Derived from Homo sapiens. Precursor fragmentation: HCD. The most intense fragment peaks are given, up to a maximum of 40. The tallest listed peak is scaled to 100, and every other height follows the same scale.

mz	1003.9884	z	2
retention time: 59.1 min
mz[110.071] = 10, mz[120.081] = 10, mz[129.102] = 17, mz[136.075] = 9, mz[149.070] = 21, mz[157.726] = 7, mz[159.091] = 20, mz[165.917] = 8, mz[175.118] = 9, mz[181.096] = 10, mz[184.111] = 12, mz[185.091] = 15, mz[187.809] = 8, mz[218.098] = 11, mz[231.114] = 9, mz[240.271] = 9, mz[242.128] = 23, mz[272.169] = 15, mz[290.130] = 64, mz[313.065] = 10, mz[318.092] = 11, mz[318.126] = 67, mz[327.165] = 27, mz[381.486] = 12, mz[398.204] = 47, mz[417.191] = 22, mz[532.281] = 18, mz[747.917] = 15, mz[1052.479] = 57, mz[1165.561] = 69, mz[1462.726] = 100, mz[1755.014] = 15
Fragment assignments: 1462.726 y13; 1165.561 y10; 318.126 b2; 290.130 a2; 1052.479 y9; 327.165 int. QPT; 417.191 b3; 159.091 W immonium; 532.281 y4; 272.169 y2; 231.114 int. MV; 136.075 Y immonium; 175.118 y1
Top candidate: WMVQPTVITSMSNPYPR (prob. 0.99)
Modified residues: none | Chemical formula: C90H139N23O25S2 | Calculated mass: 2005.9754 Da | Explained intensity: 64% | Backbone bonds with an ion: 8 of 16 | Protein's organism: Homo sapiens | Residues the ladder does not order: W1-M2, P5-V7, T9-N13, P14-Y15